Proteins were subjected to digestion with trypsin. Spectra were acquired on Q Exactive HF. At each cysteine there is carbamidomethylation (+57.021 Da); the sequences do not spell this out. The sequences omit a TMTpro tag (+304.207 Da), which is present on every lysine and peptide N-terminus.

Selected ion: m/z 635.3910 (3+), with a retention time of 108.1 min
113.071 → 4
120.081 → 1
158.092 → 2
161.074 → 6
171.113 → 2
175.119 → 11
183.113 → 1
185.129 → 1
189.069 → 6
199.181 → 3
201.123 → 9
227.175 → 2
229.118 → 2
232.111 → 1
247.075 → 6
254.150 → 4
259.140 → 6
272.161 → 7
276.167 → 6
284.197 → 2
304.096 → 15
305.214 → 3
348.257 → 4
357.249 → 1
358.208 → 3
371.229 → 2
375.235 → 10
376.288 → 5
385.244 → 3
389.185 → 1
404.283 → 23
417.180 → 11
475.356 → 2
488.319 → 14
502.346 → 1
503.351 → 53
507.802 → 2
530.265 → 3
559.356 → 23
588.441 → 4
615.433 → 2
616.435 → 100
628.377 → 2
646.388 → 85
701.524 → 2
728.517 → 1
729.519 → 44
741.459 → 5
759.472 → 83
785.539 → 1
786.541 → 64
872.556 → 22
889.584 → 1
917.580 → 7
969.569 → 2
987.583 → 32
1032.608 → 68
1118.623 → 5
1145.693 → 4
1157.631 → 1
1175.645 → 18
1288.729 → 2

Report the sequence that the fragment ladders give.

The precursor, m/z 635.3910 with charge state 3+, has neutral mass 1903.151 Da.

Take water plus a proton (19.018) as the start and read the y series from the C-terminus:
y1 175.119: +156.101 = R
y2 276.167: +101.048 = T
y3 375.235: +99.068 = V
y4 488.319: +113.084 = L/I
y5 559.356: +71.037 = A
y6 646.388: +87.032 = S
y7 759.472: +113.084 = L/I
y8 872.556: +113.084 = L/I
y9 987.583: +115.027 = D
y10 1118.623: +131.040 = M
y11 1175.645: +57.022 = G
y12 1288.729: +113.084 = L/I
Last y ion to whole peptide (MH+): 615.43 = a gap, not read here

b series, N-terminal residue first, counted from a proton (1.007):
b1 404.283: +403.276 = V with the terminal +304.21
b2 503.351: +99.068 = V
b3 616.435: +113.084 = L/I
b4 729.519: +113.084 = L/I
b5 786.541: +57.022 = G
b6 917.580: +131.039 = M
b7 1032.608: +115.028 = D
b8 1145.693: +113.085 = L/I

The peptide matched here is VVLLGMDILSALVTR; its mass is calculated as 1903.150 Da. The ladders do not distinguish L from I.

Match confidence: firm, 99%
Peak identities:
y1+: 175.119
y2+: 276.167
y3+: 375.235
y4+: 488.319
y5+: 559.356
y6+: 646.388
y7+: 759.472
y8+: 872.556
y9+: 987.583
y10+: 1118.623
y11+: 1175.645
y12+: 1288.729
b1+: 404.283
b2+: 503.351
b3+: 616.435
b4+: 729.519
b5+: 786.541
b6+: 917.580
b7+: 1032.608
b8+: 1145.693
y1-NH3+: 158.092
y2-NH3+: 259.140
y3-NH3+: 358.208
y6-H2O+: 628.377
y7-H2O+: 741.459
y9-H2O+: 969.569
y11-H2O+: 1157.631
a1+: 376.288
a2+: 475.356
a3+: 588.441
a4+: 701.524
a6+: 889.584
internal-GM-CO: 161.074
internal-LG: 171.113
internal-LS-H2O: 183.113
internal-AL: 185.129
internal-GM: 189.069
internal-LL-CO: 199.181
internal-LS: 201.123
internal-LL: 227.175
internal-DI: 229.118
internal-MD: 247.075
internal-LSA-H2O: 254.150
internal-LSA: 272.161
internal-LLG: 284.197
internal-GMD: 304.096
internal-SALV: 371.229
internal-ILSA: 385.244
internal-LGMD: 417.180
intact tag: 305.214